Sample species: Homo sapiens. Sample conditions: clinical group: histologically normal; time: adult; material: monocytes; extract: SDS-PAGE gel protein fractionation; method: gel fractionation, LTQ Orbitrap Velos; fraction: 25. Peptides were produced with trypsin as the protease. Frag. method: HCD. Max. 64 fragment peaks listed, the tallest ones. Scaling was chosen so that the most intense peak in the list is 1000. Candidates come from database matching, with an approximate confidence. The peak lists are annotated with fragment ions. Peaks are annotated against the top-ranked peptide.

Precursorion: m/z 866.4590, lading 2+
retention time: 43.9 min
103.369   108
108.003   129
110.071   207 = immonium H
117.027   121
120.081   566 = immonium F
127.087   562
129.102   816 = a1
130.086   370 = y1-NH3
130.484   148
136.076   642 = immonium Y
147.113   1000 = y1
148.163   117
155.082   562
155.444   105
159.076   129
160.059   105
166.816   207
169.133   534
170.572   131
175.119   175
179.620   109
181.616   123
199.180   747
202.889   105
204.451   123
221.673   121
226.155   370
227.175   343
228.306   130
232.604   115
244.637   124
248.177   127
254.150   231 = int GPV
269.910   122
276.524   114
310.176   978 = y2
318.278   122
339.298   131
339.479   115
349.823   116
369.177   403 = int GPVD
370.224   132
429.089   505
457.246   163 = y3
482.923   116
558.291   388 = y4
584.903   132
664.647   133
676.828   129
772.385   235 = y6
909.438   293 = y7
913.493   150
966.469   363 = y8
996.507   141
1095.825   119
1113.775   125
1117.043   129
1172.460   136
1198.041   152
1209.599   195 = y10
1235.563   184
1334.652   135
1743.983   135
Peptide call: (carb)-LLGPVDKGHDVTFYK (0.99)
Elemental formula: C80H122N20O23
Calculated mass: 1730.8992 Da
Error: +2.5 ppm
Share of listed intensity explained: 43%
Protein match: V-type immunoglobulin domain-containing suppressor of T-cell activation (VSIR, Q9H7M9)
Location: 56-70
Precursor neutral mass: 1730.903 Da
Order not shown by the fragments: L1-V5, D6-K7, D10-V11